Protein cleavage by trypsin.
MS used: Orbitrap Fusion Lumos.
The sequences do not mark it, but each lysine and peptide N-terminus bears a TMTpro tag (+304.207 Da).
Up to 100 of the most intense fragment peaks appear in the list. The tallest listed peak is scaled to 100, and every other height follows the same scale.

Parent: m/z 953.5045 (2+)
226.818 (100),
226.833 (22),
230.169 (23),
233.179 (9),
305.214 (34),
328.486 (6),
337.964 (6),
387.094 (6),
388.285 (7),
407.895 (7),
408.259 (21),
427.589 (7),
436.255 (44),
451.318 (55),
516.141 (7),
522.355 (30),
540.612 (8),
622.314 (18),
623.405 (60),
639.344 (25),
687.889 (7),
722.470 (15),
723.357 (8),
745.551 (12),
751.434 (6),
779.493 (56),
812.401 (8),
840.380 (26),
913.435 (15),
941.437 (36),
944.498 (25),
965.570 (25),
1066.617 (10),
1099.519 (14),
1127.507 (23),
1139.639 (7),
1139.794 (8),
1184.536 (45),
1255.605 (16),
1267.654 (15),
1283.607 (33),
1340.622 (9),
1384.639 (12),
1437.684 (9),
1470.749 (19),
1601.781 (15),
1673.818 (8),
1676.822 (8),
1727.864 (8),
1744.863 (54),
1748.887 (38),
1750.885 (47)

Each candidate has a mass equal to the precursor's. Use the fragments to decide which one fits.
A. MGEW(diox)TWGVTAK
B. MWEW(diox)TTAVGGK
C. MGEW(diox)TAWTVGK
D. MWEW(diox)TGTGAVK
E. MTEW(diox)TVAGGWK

Candidate A, MGEW(diox)TWGVTAK. The counts of b and y ions that match are 16 for A, 3 for B, 8 for C, 5 for D and 4 for E.

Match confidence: 0.90
What each peak is: 451.318: y1 +K; 522.355: y2 +A; 623.405: y3 +T; 722.470: y4 +V; 779.493: y5 +G; 965.570: y6 +W; 1066.617: y7 +T; 1470.749: y10 +GEW(diox); 436.255: b1 +M; 622.314: b3 +GE; 840.380: b4 +W(diox); 941.437: b5 +T; 1127.507: b6 +W; 1184.536: b7 +G; 1283.607: b8 +V; 1384.639: b9 +T; 1267.654: y8-NH3; 1437.684: b10-H2O; 408.259: a1; 913.435: a5; 1099.519: a6; 1255.605: a8; 944.498: prec-H2O²⁺; 305.214: whole tag